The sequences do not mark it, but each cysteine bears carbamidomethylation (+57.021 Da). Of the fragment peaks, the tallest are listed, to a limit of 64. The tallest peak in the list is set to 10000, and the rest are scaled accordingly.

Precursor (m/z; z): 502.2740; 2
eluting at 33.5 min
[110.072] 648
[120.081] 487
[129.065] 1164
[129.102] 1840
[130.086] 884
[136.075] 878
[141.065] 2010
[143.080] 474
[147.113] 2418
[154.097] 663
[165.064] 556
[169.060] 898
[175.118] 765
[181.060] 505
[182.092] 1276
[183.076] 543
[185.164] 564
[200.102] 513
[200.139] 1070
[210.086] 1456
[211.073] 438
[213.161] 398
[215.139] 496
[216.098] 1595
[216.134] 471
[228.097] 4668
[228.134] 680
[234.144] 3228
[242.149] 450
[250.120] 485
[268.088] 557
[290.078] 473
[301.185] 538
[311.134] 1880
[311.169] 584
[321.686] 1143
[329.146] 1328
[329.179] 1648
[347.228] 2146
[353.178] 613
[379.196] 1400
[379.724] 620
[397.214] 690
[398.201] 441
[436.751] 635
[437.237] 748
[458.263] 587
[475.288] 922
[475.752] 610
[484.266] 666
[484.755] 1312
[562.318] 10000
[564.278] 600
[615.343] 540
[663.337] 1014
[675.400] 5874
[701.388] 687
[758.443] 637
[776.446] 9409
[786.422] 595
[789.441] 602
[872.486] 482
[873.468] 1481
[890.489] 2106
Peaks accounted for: 129.10 is y1-H2O | 130.09 is y1-NH3 | 147.11 is y1 | 200.10 is a2 | 210.09 is b2-H2O | 211.07 is b2-NH3 | 215.14 is int. TL | 216.10 is int. NT | 216.13 is y2-H2O | 228.10 is b2 | 234.14 is y2 | 242.15 is int. QL | 311.13 is b3-H2O | 311.17 is int. NTL-H2O | 329.15 is b3 | 329.18 is int. NTL | 347.23 is y3 | 379.72 is y7-H2O 2+ | 437.24 is y8-NH3 2+ | 458.26 is y4-NH3 | 475.29 is y4 | 562.32 is y5 | 675.40 is y6 | 758.44 is y7-H2O | 776.45 is y7 | 872.49 is y8-H2O | 873.47 is y8-NH3 | 890.49 is y8
Proposed sequence: [Acetyl]-ANTLSQLSK - high
PTMs: acetylation on the N-terminus
Theoretical neutral mass: 1002.5346 Da
Matched intensity: 68%
Backbone bonds with an ion: 8 of 8
Source protein: Ras GTPase-activating-like protein IQGAP2 (IQGAP2, Q13576)
Stretches of unproven order: none

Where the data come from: Sample source (organism): Homo sapiens. Digest: trypsin. Tandem mass spectra were obtained by HCD.